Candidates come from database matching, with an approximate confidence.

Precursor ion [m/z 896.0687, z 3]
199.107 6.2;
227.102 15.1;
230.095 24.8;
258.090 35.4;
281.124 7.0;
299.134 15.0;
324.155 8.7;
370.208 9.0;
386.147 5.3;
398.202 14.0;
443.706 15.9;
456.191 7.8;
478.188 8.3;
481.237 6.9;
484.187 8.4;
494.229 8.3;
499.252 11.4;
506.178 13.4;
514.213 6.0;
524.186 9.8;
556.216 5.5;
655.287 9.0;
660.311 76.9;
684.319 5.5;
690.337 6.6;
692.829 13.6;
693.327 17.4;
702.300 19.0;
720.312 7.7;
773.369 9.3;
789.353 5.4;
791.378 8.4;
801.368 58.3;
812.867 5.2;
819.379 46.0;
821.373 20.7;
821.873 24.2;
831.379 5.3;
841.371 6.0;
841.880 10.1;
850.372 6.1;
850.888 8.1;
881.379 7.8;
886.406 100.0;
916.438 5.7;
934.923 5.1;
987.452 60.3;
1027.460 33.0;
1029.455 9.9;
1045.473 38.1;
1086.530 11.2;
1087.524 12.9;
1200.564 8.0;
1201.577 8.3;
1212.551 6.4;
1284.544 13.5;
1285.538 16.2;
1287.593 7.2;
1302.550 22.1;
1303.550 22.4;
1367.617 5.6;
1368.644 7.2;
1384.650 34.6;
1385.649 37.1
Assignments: y5 at 660.311; y6 at 789.353; y7 at 886.406; y7²⁺ at 443.706; y8 at 987.452; y8²⁺ at 494.229; y9 at 1086.530; y10 at 1200.564; y11 at 1287.593; y12 at 1384.650; y12²⁺ at 692.829; y14²⁺ at 821.373; b2 at 227.102; b4 at 524.186; b6 at 720.312; b7 at 819.379; b8 at 916.438; b9 at 1045.473; b11 at 1302.550; b15²⁺ at 850.372; y12-NH3 at 1367.617; y12-NH3²⁺ at 684.319; b4-H2O at 506.178; b6-H2O at 702.300; b7-H2O at 801.368; b9-H2O at 1027.460; b11-H2O at 1284.544; b15-H2O²⁺ at 841.371; a2 at 199.107; int PC[Carbamidomethyl]-CO at 230.095; int PC[Carbamidomethyl] at 258.090; int PSN-H2O at 281.124; int PSN at 299.134; int PEP at 324.155; int PC[Carbamidomethyl]Q at 386.147; int PSNV at 398.202; int PEPC[Carbamidomethyl] at 484.187; int PSNVT at 499.252; int PC[Carbamidomethyl]PSN at 556.216; int PC[Carbamidomethyl]PSNV at 655.287; int PC[Carbamidomethyl]HPVV at 690.337; y12²⁺+i at 693.327; y14²⁺+i at 821.873; b15-H2O²⁺+i at 841.880; y10+i at 1201.577; b11-H2O+i at 1285.538; b11+i at 1303.550; y12+i at 1385.649
Top candidate: EPC[Carbamidomethyl]HPVVPEPC[Carbamidomethyl]PSNVTPEPC[Carbamidomethyl]QQK
How sure: secure
Chemical formula: C113H176N32O38S3
Calculated monoisotopic mass: 2685.1985 Da
Share of listed intensity explained: 89%
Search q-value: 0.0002
Observed mass: 2685.184 Da
Stretches of unproven order: E1-P2, C3-H4, P5-V6, P10-C11, P19-K23

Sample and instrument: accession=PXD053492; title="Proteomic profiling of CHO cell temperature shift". Biological source: Cricetulus griseus. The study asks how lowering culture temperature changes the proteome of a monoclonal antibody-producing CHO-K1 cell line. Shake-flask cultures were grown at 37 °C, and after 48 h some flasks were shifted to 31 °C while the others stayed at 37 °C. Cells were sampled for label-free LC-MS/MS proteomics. Experimental condition: strain: CHO-K1 (monoclonal antibody producing); material: cells; medium: SFM-II; treatment: temperature shift to 31 °C. Protein cleavage by trypsin. MS instrument: Orbitrap Eclipse | fragmentation: HCD.